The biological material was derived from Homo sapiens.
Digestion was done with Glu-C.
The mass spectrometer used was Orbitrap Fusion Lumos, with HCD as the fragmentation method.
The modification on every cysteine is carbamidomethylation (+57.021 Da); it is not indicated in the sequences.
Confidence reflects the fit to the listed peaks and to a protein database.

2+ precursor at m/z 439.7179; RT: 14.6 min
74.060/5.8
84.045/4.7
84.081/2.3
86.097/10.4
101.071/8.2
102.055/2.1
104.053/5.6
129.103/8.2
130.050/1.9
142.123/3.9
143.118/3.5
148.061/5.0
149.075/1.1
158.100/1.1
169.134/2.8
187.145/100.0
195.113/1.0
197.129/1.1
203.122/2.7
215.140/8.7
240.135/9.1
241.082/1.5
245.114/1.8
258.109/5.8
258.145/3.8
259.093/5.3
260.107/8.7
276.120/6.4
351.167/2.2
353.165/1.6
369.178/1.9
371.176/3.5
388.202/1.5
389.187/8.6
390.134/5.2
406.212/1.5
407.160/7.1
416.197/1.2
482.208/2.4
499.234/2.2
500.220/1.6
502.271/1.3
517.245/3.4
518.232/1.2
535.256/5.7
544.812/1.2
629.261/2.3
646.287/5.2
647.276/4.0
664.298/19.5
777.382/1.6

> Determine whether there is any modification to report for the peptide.
The answer is no.

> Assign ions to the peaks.
148.061 is y1 +E, 276.120 is y2 +Q, 407.160 is y3 +M, 535.256 is y4 +K, 664.298 is y5 +E, 777.382 is y6 +I, 215.140 is b2 +TI, 130.050 is y1-H2O, 258.109 is y2-H2O, 259.093 is y2-NH3, 390.134 is y3-NH3, 517.245 is y4-H2O, 518.232 is y4-NH3, 646.287 is y5-H2O, 647.276 is y5-NH3, 197.129 is b2-H2O, 74.060 is a1, 187.145 is a2, 240.135 is int. EK-H2O, 258.145 is int. EK, 260.107 is int. MQ, 371.176 is int. EKM-H2O, 388.202 is int. KMQ, 389.187 is int. EKM, 502.271 is int. IEKM, 84.045 is immonium E-H2O, 84.081 is immonium K-NH3, 86.097 is immonium L/I, 101.071 is immonium Q, 102.055 is immonium E, 104.053 is immonium M

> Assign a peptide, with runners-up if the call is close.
{"TIEKMQE": 0.99}